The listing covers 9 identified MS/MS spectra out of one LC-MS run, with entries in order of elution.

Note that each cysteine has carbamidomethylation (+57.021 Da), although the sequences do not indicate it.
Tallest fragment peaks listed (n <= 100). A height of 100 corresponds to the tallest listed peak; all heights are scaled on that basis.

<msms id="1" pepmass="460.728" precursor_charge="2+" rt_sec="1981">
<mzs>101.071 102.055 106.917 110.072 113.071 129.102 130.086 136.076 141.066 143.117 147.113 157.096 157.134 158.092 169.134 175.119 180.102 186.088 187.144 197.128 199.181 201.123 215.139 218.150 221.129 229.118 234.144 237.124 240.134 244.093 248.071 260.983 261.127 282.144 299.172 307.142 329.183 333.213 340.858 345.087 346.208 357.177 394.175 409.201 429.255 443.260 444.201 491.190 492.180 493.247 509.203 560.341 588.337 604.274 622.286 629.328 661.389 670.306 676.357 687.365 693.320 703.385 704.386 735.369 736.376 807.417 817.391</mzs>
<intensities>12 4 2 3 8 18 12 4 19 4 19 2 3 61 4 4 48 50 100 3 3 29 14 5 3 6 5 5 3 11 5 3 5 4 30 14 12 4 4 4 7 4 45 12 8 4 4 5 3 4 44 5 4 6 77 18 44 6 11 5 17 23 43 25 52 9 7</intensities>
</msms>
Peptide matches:
  NAIIDSCK (prob. 99%)
Peak annotations: y5 622.286; a2 158.092; b2 186.088; y3 394.175; y4 509.203; b3 299.172; y6 735.369; y1 147.113; y1-H2O 129.102; y2 307.142; y1-NH3 130.086; y5-H2O 604.274; y4-H2O 491.190; b3-NH3 282.144; y4-NH3 492.180

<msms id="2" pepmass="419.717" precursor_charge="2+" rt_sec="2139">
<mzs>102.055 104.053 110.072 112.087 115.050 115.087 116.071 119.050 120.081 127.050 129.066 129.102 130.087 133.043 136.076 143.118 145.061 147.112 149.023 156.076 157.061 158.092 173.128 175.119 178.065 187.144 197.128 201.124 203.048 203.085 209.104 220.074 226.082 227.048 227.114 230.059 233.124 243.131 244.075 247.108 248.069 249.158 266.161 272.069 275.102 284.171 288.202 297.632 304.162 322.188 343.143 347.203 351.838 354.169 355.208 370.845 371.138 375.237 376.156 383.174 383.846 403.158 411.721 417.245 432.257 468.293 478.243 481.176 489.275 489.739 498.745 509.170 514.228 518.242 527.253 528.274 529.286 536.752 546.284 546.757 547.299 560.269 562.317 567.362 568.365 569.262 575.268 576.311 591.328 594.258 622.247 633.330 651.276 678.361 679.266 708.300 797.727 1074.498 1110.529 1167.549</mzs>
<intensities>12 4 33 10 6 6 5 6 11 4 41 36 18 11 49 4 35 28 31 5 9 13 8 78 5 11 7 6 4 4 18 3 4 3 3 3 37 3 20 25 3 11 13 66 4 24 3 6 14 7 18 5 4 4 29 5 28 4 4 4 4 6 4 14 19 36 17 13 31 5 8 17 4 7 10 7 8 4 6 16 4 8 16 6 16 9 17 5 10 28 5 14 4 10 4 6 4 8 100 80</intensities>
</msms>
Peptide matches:
  (pyro)-QCVLAHK (prob. 99%)
Peak annotations: b2 272.069; y1-H2O 129.102; y4 468.293; immonium H 110.072; y3 355.208; b3 371.138; y1 147.112; y2 284.171; a2 244.075; y1-NH3 130.087; a3 343.143; y2-H2O 266.161; immonium C(cam) 133.043; int LAH 322.188; y5 567.362

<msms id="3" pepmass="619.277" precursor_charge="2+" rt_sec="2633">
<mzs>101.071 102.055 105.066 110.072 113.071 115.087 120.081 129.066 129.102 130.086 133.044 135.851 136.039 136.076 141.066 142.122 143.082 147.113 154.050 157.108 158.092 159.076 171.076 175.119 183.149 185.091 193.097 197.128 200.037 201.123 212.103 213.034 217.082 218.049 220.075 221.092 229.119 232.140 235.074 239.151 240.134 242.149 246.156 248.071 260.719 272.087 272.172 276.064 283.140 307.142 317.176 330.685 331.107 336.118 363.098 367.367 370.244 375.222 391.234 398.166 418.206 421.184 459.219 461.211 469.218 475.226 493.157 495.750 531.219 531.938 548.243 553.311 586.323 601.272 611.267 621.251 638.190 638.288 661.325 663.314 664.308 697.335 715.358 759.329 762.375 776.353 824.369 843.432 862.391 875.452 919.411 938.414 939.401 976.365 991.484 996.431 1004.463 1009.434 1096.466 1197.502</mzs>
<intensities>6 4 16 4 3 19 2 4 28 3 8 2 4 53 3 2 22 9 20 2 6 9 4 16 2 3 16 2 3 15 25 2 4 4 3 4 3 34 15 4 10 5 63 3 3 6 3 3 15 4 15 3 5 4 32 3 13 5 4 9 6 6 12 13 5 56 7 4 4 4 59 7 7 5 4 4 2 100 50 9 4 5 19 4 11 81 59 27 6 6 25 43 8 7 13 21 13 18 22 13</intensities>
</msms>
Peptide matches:
  SCDIVLENCK (prob. 90%)
Peak annotations: b3 363.098; y1-H2O 129.102; y6 762.375; y5 663.314; y1 147.113; immonium C(cam) 133.044; y7 875.452; y3 421.184; y8++ 495.750; immonium E 102.055; y2 307.142; a2 220.075; b2 248.071; y1-NH3 130.086
Probable second peptide in the scan: KQITDEM(ox)GYDLSNDGR, 3+, precursor 619.95. Ions: y1 175.119; y2 232.140; b3 370.244; y4 461.211; y5 548.243; b5 586.323; y6 661.325; b6 715.358; y7 776.353; b7 862.391; y9 996.431; b10 1197.502

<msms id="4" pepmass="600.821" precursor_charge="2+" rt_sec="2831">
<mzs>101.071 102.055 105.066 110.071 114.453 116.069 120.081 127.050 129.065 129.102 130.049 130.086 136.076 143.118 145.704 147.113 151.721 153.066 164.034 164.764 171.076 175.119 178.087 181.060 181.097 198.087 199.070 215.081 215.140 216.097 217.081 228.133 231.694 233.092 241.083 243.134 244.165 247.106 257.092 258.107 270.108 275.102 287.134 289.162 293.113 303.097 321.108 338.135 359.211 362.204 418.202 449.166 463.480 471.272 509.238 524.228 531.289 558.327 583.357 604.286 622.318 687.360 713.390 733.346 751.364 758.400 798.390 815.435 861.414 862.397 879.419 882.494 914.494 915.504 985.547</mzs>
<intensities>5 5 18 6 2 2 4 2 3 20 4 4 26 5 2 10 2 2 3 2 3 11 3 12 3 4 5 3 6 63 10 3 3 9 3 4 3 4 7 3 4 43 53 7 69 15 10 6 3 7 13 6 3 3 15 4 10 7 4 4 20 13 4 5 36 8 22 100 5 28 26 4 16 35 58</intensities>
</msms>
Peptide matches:
  SQAVGNLIENR (prob. 99%)
Peak annotations: y7 815.435; b2 216.097; y9 985.547; b3 287.134; y8 914.494; y3 418.202; y1 175.119; y4 531.289; y2 289.162; immonium E 102.055; immonium Q 101.071; b2-NH3 199.070; b3-NH3 270.108; b2-H2O 198.087; int AVG 228.133

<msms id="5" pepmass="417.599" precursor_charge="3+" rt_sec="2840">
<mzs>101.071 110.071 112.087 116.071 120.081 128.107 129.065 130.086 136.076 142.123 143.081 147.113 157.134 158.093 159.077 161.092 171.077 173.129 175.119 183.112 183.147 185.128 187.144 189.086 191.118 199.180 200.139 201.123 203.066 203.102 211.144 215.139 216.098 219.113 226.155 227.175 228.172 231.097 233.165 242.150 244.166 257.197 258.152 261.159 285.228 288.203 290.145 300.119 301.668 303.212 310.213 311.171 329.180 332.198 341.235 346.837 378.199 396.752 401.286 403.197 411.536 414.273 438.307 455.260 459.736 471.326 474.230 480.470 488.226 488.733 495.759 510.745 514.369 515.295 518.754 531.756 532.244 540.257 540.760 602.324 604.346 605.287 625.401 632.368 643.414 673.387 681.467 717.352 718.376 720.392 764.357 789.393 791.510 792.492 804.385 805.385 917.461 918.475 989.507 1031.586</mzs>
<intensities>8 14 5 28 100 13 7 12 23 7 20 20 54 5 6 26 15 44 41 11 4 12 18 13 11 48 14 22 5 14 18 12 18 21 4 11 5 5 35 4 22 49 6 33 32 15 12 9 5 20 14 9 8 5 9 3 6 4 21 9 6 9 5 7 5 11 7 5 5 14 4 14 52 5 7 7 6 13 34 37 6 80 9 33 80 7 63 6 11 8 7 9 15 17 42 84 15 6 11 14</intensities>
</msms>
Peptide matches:
  LTNIQPLVKPK (prob. 90%)
Peak annotations: y6 681.467; y2 244.166; y1 147.113; a2 187.144; y7-NH3 792.492; b2 215.139; y1-NH3 130.086; y4 471.326; y6++ 341.235; b3-H2O 311.171; b3 329.180; immonium Q 101.071; y7-NH3++ 396.752; y2-H2O 226.155
Probable second peptide in the scan: IFAISDSPDRK, 3+, precursor 416.89. Ions: b2 261.159; y2 303.212; b3 332.198; y4 515.295; y5 602.324; y6 717.352; y7 804.385

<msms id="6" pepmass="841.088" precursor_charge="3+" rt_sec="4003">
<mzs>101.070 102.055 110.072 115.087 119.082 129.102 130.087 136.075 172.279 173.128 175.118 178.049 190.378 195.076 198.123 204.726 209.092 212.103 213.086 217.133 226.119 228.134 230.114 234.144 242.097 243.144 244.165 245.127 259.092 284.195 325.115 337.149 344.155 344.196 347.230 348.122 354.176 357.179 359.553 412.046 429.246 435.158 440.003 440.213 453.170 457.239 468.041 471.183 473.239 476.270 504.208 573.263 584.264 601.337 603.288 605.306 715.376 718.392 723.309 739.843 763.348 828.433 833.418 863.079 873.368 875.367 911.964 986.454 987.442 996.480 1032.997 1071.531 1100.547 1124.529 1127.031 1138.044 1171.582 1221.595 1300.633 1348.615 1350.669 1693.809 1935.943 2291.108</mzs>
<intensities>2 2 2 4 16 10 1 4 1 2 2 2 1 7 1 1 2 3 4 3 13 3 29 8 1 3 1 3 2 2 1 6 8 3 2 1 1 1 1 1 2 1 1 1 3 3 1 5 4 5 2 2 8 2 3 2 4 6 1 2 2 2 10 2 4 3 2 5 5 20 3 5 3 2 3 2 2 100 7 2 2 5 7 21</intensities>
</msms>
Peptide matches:
  TQNLENKPFVEPQYDIEEISK (prob. 99%)
Peak annotations: y10 1221.595; b2 230.114; y8 996.480; int PQ 226.119; y7 833.418; y1-H2O 129.102; y2 234.144; b3 344.155; b11 1300.633; y16 1935.943; y6 718.392; y14 1693.809; y4 476.270; b2-NH3 213.086; int PFVE 473.239; immonium Y 136.075; int PF-CO 217.133; y17++ 1032.997; int PF 245.127; b4 457.239; int PFV 344.196; b2-H2O 212.103; int NL 228.134; int NK 243.144; int PQYD 504.208; y5 605.306; y11 1350.669; b10 1171.582; y19-NH3++ 1138.044; y9 1124.529; y3 347.230; immonium Q 101.070; b7 828.433; immonium E 102.055; a4 429.246; int EE 259.092; y1-NH3 130.087; int PQ-CO 198.123; b4-NH3 440.213

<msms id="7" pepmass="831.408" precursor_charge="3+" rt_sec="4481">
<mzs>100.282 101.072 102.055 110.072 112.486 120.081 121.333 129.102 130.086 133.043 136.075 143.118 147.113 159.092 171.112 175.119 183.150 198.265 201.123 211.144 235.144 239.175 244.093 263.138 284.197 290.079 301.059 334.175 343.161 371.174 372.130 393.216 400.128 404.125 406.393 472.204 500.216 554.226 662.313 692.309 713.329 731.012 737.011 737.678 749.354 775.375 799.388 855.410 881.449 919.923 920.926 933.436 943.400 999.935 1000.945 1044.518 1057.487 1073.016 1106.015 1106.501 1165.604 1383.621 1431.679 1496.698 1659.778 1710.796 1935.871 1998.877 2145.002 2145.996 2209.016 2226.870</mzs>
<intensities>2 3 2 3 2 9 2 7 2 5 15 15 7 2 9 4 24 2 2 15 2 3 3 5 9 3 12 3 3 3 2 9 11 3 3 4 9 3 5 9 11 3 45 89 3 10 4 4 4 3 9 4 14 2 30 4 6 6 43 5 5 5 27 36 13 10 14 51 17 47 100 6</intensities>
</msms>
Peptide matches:
  GLIPLCENVIGCNSFRPGDM(ox)VK (prob. 90%)
Peak annotations: y19 2209.016; y17 1998.877; y19+++ 737.011; y13 1496.698; a2 143.118; int PLCENV 713.329; y3 393.216; int PLCE 500.216; immonium F 120.081; b2 171.112; y12++ 692.309; b3 284.197; y1-H2O 129.102; y1 147.113; y6 662.313; y12 1383.621; immonium C(cam) 133.043; y15++ 855.410; y16++ 919.923; int PLC 371.174; int CEN 404.125; int ENV 343.161; y1-NH3 130.086; immonium E 102.055; y17++ 999.935

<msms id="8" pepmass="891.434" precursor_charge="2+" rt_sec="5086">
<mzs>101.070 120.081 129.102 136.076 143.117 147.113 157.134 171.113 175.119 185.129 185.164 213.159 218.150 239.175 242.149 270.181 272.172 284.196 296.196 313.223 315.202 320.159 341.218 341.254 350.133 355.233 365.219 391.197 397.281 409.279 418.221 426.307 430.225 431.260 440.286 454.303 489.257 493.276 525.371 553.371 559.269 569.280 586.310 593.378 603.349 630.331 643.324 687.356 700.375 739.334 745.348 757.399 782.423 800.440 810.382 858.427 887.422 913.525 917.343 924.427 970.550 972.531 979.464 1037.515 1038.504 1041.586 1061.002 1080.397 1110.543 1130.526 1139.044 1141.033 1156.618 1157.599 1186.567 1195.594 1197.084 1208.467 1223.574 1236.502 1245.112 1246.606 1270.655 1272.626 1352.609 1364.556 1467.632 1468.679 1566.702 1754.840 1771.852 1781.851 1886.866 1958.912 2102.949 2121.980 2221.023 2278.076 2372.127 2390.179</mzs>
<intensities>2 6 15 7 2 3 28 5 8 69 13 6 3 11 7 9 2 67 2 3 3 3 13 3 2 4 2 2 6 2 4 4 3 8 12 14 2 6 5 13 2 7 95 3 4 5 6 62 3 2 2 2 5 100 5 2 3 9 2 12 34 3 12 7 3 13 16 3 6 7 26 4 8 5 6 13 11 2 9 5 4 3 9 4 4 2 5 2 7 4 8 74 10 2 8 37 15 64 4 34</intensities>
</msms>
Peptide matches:
  SKVDEWINAMDQFAK (prob. 90%)
Peak annotations: p 1781.851; y1-H2O 129.102; y8 924.427; y10 1223.574; y13 1566.702; y9 1037.515; y4 493.276; immonium F 120.081; y12 1467.632; y7 810.382; y11 1352.609; b4 430.225; y1 147.113; b3 315.202; y2 218.150; b7 858.427; y6 739.334; y3 365.219; b5 559.269; b6 745.348; immonium Q 101.070
Probable second peptide in the scan: ALVIGVYADEEDKNDAGILTPAGWR, 3+, precursor 891.79. Ions: y1 175.119; b2 185.129; b3 284.196; b4 397.281; y3 418.221; b5 454.303; y4 489.257; b6 553.371; y5 586.310; y6 687.356; y7 800.440; y8 913.525; y12 1270.655; y16 1771.852; y17 1886.866

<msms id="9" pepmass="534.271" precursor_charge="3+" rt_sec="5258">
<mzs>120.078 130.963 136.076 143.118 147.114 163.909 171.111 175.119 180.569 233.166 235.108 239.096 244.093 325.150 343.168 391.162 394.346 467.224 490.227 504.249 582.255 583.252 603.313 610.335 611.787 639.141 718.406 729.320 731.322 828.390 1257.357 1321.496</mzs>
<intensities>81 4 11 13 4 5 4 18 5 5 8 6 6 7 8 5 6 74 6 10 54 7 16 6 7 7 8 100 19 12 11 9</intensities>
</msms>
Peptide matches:
  LFNEVVAVFDYER (prob. 99%)
Peak annotations: y5 729.320; immonium F 120.078; y3 467.224; y4 582.255; y1 175.119; b5 603.313; y6 828.390; immonium Y 136.076; b4 504.249; int NE 244.093; int FNEV 490.227; int FNE 391.162; a2 233.166

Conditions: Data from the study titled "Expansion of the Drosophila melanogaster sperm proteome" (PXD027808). Derived from Drosophila melanogaster. Proteomic analysis of sperm isolated from seminal vesicles of Drosophila melanogaster males to expand the sperm proteome. Sperm came from 7-day-old virgin and mated males, about 300 males pooled per replicate, with two biological replicates per condition planned. The enzyme used for digestion was trypsin. Mass spectrometer: Q Exactive.